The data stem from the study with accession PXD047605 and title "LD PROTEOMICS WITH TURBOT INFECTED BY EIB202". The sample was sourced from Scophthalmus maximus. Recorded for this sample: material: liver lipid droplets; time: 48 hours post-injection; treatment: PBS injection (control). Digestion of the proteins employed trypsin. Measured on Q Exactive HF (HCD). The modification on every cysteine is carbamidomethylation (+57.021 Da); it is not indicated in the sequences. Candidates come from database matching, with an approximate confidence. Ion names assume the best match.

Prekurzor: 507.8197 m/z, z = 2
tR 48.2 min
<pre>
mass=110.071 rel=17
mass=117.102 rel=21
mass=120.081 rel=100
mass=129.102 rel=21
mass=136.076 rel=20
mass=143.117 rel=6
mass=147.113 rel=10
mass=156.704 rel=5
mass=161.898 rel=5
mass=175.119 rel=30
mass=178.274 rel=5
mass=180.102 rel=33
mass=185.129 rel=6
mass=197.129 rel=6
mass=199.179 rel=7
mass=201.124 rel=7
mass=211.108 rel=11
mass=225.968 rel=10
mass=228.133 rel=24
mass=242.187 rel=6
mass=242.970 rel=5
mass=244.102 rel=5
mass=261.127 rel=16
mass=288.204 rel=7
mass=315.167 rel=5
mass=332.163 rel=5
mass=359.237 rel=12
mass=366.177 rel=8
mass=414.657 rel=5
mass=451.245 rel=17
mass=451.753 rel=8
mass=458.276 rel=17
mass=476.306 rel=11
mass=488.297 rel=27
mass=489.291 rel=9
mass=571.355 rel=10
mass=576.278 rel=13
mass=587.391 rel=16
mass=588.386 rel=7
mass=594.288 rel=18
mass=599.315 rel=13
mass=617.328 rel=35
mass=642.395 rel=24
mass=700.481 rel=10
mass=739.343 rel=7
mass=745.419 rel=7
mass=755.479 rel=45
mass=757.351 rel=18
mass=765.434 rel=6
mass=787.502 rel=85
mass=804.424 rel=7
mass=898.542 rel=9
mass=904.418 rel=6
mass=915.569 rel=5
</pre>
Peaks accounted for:
y1	175.12
b2-17	211.11
b2	228.13
y2	288.20
b3	315.17
y8^2	458.28
y5	587.39
y6	700.48
y7	787.50
y8-17	898.54
y8	915.57
Candidates:
- VQSLVSILR (99%)
Modified residues: none | Molecular formula: C45H83N13O13 | Bonds covered: 6 of 8 | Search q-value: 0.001 | Order taken from the database: V5-I7
Probable second peptide in the scan: EVHLDYFEEAIR (3+, m/z 507.58): b3 366.18, b5 594.29, y5 617.33, b6 757.35, b7 904.42